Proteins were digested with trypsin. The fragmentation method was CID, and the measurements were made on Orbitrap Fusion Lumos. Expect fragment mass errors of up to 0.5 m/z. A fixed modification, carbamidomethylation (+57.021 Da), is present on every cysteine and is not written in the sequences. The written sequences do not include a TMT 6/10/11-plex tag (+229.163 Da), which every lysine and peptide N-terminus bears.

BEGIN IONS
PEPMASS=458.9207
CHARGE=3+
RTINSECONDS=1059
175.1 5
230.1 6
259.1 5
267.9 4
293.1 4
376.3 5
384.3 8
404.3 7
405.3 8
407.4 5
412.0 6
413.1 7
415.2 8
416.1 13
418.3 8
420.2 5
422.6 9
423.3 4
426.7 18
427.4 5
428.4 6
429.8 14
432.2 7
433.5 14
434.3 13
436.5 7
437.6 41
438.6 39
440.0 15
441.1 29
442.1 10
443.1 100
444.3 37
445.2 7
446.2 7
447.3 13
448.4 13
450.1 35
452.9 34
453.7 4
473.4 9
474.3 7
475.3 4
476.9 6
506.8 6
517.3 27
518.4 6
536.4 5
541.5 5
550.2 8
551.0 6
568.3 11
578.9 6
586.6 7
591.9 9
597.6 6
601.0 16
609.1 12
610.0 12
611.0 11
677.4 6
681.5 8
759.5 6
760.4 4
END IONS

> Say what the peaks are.
175.1	y1
420.2	y4
429.8	b5++
452.9	precursor-H2O+++
506.8	b7++
517.3	y5
518.4	y5 M+1
550.2	b8++
568.3	b3-NH3
591.9	b9-H2O++
601.0	b9++
677.4	y6
681.5	b4-NH3

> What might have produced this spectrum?
RQALCPGSTR, firm, 99%

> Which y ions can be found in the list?
y1, y4, y5 and y6.